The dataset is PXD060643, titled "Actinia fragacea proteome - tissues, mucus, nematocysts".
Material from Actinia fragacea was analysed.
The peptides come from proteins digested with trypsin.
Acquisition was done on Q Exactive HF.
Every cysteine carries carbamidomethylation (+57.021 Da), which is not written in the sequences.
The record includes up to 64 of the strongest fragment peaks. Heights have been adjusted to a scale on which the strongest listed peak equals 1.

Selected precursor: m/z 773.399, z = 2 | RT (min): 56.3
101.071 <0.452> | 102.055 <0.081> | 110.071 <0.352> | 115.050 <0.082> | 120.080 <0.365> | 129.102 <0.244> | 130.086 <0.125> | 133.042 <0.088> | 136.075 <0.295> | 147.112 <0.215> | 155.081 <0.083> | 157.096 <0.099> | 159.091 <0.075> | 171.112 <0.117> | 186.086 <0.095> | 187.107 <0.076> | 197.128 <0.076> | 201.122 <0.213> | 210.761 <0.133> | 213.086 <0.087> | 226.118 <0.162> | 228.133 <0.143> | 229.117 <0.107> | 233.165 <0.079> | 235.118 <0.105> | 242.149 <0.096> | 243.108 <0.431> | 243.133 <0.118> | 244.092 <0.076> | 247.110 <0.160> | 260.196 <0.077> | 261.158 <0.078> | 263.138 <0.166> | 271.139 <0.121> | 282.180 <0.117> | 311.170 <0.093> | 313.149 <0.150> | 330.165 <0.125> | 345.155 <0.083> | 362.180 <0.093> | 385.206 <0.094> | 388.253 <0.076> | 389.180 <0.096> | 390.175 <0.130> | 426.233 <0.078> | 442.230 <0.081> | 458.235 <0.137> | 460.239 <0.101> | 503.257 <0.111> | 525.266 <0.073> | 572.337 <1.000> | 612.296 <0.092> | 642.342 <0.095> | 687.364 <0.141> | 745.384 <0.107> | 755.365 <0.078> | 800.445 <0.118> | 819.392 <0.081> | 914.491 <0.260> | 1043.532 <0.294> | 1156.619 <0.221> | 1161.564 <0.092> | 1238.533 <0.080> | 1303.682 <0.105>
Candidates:
* GGQFLENLDPSQLK	very strong
Modified residues: none; Explained intensity: 50%; Precursor neutral mass: 1544.783 Da
Identified fragments:
101.071 <0.452> imm Q | 102.055 <0.081> imm E | 110.071 <0.352> ? | 115.050 <0.082> b2+ | 120.080 <0.365> imm F | 129.102 <0.244> y1-H2O+ | 130.086 <0.125> y1-NH3+ | 133.042 <0.088> ? | 136.075 <0.295> ? | 147.112 <0.215> y1+ | 155.081 <0.083> ? | 157.096 <0.099> ? | 159.091 <0.075> ? | 171.112 <0.117> ? | 186.086 <0.095> ? | 187.107 <0.076> ? | 197.128 <0.076> ? | 201.122 <0.213> ? | 210.761 <0.133> ? | 213.086 <0.087> ? | 226.118 <0.162> ? | 228.133 <0.143> ? | 229.117 <0.107> ? | 233.165 <0.079> ? | 235.118 <0.105> ? | 242.149 <0.096> ? | 243.108 <0.431> b3+ | 243.133 <0.118> ? | 244.092 <0.076> ? | 247.110 <0.160> ? | 260.196 <0.077> y2+ | 261.158 <0.078> ? | 263.138 <0.166> ? | 271.139 <0.121> ? | 282.180 <0.117> ? | 311.170 <0.093> ? | 313.149 <0.150> int PSQ | 330.165 <0.125> ? | 345.155 <0.083> ? | 362.180 <0.093> a4+ | 385.206 <0.094> ? | 388.253 <0.076> y3+ | 389.180 <0.096> ? | 390.175 <0.130> b4+ | 426.233 <0.078> int PSQL | 442.230 <0.081> ? | 458.235 <0.137> ? | 460.239 <0.101> ? | 503.257 <0.111> b5+ | 525.266 <0.073> ? | 572.337 <1.000> y5+ | 612.296 <0.092> ? | 642.342 <0.095> ? | 687.364 <0.141> y6+ | 745.384 <0.107> ? | 755.365 <0.078> ? | 800.445 <0.118> y7+ | 819.392 <0.081> ? | 914.491 <0.260> y8+ | 1043.532 <0.294> y9+ | 1156.619 <0.221> y10+ | 1161.564 <0.092> ? | 1238.533 <0.080> ? | 1303.682 <0.105> y11+